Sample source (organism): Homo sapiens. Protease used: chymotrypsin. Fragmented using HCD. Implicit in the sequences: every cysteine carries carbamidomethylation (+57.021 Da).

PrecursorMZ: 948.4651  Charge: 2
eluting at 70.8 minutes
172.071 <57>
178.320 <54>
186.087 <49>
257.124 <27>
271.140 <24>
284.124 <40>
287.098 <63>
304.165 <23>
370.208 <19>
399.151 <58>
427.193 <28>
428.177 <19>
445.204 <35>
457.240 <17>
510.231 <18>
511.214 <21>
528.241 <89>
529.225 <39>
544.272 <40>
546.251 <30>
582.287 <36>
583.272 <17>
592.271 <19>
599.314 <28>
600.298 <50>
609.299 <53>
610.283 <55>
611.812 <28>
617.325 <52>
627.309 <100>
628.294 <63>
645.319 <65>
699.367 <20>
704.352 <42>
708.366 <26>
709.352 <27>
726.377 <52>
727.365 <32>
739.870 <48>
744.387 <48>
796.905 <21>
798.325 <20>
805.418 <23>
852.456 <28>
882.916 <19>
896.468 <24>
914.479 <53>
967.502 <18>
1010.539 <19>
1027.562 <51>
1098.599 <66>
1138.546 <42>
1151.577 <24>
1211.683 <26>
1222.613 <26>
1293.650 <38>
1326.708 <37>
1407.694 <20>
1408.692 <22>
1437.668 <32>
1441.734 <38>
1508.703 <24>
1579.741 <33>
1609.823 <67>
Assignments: b2 172.071; internal-GQA 257.124; internal-QAA 271.140; internal-DPA 284.124; b3 287.098; y4-18 370.208; internal-DPAD 399.151; internal-PADDLA 583.272; y7-17 627.309; y17-17^2 796.905; b8 798.325; y17^2 805.418; b19^2 882.916; y10 914.479; y11-17 1010.539; y11 1027.562; y12 1098.599; b11 1138.546; y13 1211.683; y14 1326.708; b15 1437.668; y15 1441.734; b16 1508.703; b17 1579.741; y17 1609.823
Peptide: NGDPADDLALRGGGQAANAL 0.99
Share of listed intensity explained: 41%
Bonds covered: 13 of 19
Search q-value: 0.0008
Species: Homo sapiens
Precursor neutral mass: 1894.916 Da
Order not fixed by the main ion series: N1-G2, P4-A5, G12-Q15, N18-A19